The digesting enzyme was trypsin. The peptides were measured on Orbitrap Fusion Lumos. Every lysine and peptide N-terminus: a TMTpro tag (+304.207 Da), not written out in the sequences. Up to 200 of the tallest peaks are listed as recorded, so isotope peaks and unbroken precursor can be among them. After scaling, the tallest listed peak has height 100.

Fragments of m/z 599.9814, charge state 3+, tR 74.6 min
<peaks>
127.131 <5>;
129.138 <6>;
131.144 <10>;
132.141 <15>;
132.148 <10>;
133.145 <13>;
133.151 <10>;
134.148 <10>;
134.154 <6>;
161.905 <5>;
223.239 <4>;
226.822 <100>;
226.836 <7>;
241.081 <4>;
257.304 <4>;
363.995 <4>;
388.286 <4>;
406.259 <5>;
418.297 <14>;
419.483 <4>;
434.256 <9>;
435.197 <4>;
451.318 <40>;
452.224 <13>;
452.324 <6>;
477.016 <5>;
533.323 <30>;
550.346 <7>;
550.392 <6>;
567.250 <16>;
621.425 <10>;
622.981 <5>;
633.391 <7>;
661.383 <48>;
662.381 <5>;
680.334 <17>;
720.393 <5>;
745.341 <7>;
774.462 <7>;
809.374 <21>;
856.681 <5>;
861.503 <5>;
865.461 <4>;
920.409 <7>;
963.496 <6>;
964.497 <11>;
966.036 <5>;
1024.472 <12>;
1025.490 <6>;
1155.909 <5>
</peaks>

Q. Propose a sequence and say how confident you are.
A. {"IDQLSQELDNYR": "99%"}

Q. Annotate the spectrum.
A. 661.383 b3+; 533.323 b2+; 809.374 y6+; 680.334 y5+; 567.250 y4+; 132.141 reporter; 418.297 b1+; 133.145 reporter; 452.224 y3+; 1024.472 y8+; 133.151 reporter; 132.148 reporter; 134.148 reporter; 131.144 reporter; 774.462 b4+; 633.391 a3+; 920.409 y7-NH3+; 134.154 reporter; 129.138 reporter; 127.131 reporter; 662.381 b3+ 13C; 861.503 b5+; 435.197 y3-NH3+

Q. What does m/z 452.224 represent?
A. Ion: y3+. m/z: 452.224. Corresponds to the last 3 residues (NYR), charge 1+.